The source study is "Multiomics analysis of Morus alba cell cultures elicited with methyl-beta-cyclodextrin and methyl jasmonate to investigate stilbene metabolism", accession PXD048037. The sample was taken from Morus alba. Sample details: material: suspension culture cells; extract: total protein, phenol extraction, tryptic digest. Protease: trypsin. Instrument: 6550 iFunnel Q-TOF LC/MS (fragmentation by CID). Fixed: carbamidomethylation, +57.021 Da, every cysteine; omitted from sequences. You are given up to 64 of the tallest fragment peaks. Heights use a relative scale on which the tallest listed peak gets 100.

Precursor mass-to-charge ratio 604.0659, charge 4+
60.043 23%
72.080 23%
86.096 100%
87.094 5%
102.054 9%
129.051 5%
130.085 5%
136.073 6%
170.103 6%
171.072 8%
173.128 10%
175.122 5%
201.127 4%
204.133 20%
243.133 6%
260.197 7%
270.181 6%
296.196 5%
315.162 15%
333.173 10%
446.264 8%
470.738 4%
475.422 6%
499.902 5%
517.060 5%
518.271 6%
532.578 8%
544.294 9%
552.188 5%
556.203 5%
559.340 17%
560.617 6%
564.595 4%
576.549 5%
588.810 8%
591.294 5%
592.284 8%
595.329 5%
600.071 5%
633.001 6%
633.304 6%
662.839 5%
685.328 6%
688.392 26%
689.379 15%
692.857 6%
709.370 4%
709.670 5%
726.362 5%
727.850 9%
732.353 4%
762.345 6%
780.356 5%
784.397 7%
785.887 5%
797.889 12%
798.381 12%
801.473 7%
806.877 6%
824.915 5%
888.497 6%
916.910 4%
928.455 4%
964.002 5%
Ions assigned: none made
Potential peptides: no confident match
Neutral mass: 2412.234 Da